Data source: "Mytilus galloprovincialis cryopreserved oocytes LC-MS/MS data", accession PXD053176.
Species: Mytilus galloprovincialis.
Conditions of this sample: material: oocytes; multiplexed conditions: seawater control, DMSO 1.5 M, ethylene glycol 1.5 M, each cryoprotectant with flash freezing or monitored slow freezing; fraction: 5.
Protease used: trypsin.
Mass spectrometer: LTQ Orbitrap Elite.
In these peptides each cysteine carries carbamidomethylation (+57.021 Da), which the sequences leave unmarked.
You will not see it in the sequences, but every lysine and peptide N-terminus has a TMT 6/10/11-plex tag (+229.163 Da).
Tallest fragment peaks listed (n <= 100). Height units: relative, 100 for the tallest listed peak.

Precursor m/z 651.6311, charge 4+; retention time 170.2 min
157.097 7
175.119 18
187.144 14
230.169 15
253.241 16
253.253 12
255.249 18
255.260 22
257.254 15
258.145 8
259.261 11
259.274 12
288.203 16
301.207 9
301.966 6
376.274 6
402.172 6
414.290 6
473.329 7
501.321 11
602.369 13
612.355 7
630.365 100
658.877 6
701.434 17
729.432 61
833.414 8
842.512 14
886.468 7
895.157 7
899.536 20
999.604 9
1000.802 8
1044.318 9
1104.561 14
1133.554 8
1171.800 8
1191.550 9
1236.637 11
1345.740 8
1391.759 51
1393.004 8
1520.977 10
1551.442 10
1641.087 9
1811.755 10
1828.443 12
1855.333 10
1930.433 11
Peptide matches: {"ALSEVIGVTLPYDKLEEIR": 0.99}
Modifications: only the fixed ones
Formula: C113[13C]8H201N25[15N]2O35
Monoisotopic mass: 2602.4987 Da
Error: -1.3 ppm
Intensity explained: 55%
Bond coverage: 10 of 18
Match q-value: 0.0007
Protein match: NADH-ubiquinone oxidoreductase 75 kDa subunit, mitochondrial (MGAL_10B061494, A0A8B6H6W6)
Protein positions: 719-737
Species: Mytilus galloprovincialis
Neutral mass: 2602.495 Da
Fragment matches:
157.097	int GV
175.119	y1
230.169	whole tag
258.145	int GVT
288.203	y2
301.207	b1
414.290	b2
473.329	a3
501.321	b3
602.369	a4
612.355	b4-H2O
630.365	b4
701.434	a5
729.432	b5
842.512	b6
899.536	b7
999.604	y6-NH3
1391.759	y9